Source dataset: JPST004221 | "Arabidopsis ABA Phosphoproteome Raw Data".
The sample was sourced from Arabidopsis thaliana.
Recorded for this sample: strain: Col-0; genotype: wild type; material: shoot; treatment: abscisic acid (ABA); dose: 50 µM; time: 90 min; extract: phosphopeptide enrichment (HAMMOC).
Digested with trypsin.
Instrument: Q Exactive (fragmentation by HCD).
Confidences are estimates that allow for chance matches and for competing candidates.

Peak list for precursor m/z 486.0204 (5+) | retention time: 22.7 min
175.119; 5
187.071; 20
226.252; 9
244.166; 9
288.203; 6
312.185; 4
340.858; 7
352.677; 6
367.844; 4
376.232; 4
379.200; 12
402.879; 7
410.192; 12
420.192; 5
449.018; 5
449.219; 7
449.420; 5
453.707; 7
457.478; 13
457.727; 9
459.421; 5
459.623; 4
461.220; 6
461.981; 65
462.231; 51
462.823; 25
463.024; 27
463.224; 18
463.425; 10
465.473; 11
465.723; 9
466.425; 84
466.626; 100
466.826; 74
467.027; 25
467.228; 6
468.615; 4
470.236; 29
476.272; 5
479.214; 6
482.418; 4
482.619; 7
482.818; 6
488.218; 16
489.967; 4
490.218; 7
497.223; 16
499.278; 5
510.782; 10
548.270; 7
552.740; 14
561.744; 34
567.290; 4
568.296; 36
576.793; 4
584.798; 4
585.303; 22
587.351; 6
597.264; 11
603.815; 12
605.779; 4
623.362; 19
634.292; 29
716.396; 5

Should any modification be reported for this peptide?
Yes, the peptide bears phosphorylation on S13.

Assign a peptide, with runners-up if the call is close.
#1 RSPEPHDSSEADS[Phospho]AEKPTHIR (99%)

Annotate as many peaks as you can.
y1 at 175.119 | y2 at 288.203 | y5 at 623.362 | y5 2+ at 312.185 | y6 2+ at 376.232 | y8 2+ at 476.272 | b4 at 470.236 | b5 at 567.290 | b6 2+ at 352.677 | b7 2+ at 410.192 | b8 2+ at 453.707 | b9 2+ at 497.223 | b10 2+ at 561.744 | b11 2+ at 597.264 | y9-H3PO4 2+ at 510.782 | y10-H3PO4 2+ at 568.296 | y11-H3PO4 2+ at 603.815 | b9-H2O 2+ at 488.218 | b10-H2O 2+ at 552.740 | parent-H3PO4 5+ at 466.425 | parent-H2O 5+ at 482.418 | parent-NH3 5+ at 482.619 | parent-H3PO4 5+ iso1 at 466.626 | parent-H3PO4 5+ iso2 at 466.826 | parent-H3PO4 5+ iso3 at 467.027 | parent-NH3 5+ iso1 at 482.818

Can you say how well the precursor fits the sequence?
Calculated m/z 486.0205 implies an error of -0.1 ppm.

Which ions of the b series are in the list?
b4, b5, b6, b7, b8, b9, b10 and b11.

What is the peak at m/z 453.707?
The peak at m/z 453.707 is assigned to b8 2+, which represents the first 8 residues (RSPEPHDS), charge 2+.